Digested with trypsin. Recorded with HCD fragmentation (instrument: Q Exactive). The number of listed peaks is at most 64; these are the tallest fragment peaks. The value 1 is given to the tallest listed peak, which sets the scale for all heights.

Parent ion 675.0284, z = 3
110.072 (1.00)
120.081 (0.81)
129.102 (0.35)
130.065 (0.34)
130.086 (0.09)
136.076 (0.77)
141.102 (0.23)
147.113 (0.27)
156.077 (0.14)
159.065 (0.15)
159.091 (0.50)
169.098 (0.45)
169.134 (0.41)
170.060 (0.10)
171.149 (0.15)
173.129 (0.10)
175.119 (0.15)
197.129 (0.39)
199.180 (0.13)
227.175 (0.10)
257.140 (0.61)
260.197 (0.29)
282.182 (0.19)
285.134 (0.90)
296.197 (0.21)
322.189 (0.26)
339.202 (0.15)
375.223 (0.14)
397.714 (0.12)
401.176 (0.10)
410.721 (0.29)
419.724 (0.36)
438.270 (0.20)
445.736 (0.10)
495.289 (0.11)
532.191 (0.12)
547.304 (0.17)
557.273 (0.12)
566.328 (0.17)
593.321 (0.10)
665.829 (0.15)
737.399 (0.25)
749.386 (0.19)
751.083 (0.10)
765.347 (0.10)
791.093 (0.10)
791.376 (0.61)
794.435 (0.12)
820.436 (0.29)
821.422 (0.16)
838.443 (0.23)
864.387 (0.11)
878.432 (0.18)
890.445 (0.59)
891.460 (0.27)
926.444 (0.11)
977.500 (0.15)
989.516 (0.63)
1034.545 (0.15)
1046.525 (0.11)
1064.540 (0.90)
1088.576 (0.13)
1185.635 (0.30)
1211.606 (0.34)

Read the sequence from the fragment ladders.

Converting the precursor at m/z 675.0284 (3+) to neutral mass gives 2022.063 Da.

Stepping through the y ions from the C-terminus, beginning from water plus a proton (19.018):
y1 147.113: +128.095 = K
y2 260.197: +113.084 = L/I
y3 375.223: +115.026 = D
y5 547.304: +172.081 = a gap, perhaps A + T
y7 791.376: +244.072 = a gap, perhaps D + E, or M(+15.99) + P
y8 890.445: +99.069 = V
y9 989.516: +99.071 = V
y10 1088.576: +99.060 = V
y11 1185.635: +97.059 = P
Remaining mass between the last y ion and MH+: 837.44 = residues left unassigned

b ladder from the N-terminus, baseline proton = 1.007:
b2 169.098: +168.091 = a gap, perhaps A + P
b3 282.182: +113.084 = L/I
b4 339.202: +57.020 = G
b5 438.270: +99.068 = V
b6 495.289: +57.019 = G
b7 566.328: +71.039 = A
b9 737.399: +171.071 = a gap, perhaps G + N
b10 838.443: +101.044 = T
b12 1034.545: +196.102 = a gap, perhaps P + V

From these steps alone: {168.091}LGVGA{171.071}TPVVV{244.072}{172.081}DLK. Each L may be isoleucine.

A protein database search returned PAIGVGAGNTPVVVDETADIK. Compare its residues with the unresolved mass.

PA weighs 168.090, for the gap of 168.091.
GN weighs 171.064, for the gap of 171.071.
DE weighs 244.070, for the gap of 244.072.
TA weighs 172.085, for the gap of 172.081.
The whole peptide comes to 2022.063 Da, against 2022.063 measured.

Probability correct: 0.99
What each peak is:
129.102: y1-H2O
130.086: y1-NH3
141.102: a2
147.113: y1
169.098: b2
260.197: y2
282.182: b3
296.197: internal PVV
339.202: b4
375.223: y3
438.270: b5
495.289: b6
547.304: y5
566.328: b7
593.321: y11++
737.399: b9
791.376: y7
820.436: b10-H2O
821.422: b10-NH3
838.443: b10
890.445: y8
989.516: y9
1034.545: b12
1088.576: y10
1185.635: y11